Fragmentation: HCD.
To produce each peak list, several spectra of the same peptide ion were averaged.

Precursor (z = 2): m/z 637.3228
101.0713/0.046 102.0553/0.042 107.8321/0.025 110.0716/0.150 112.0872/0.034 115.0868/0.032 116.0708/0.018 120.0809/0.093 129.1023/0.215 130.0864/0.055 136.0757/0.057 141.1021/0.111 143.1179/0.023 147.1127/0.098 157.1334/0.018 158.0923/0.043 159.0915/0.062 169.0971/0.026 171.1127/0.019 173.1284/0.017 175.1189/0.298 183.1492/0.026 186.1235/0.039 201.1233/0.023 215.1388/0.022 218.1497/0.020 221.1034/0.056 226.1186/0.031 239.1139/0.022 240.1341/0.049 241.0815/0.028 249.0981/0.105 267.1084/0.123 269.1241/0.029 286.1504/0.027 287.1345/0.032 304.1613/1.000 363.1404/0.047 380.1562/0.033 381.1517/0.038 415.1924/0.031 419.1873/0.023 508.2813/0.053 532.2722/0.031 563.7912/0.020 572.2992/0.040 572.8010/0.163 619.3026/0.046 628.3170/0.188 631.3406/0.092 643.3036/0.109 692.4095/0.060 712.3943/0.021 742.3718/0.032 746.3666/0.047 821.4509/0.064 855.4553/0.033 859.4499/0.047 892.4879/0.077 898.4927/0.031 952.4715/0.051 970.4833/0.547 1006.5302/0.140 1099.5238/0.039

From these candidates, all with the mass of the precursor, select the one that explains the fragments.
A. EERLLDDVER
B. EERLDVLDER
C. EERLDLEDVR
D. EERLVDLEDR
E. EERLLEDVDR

Answer B: EERLDVLDER.

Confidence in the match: 0.99
What each peak is:
175.1189: y1
304.1613: y2
419.1873: y3
532.2722: y4
631.3406: y5
746.3666: y6
859.4499: y7
508.2813: y8++
572.8010: y9++
415.1924: b3
643.3036: b5
742.3718: b6
855.4553: b7
970.4833: b8
1099.5238: b9
158.0923: y1-NH3
286.1504: y2-H2O
287.1345: y2-NH3
563.7912: y9-H2O++
241.0815: b2-H2O
952.4715: b8-H2O
102.0553: a1
628.3170: precursor-H2O++
112.0872: imm(R-NH3)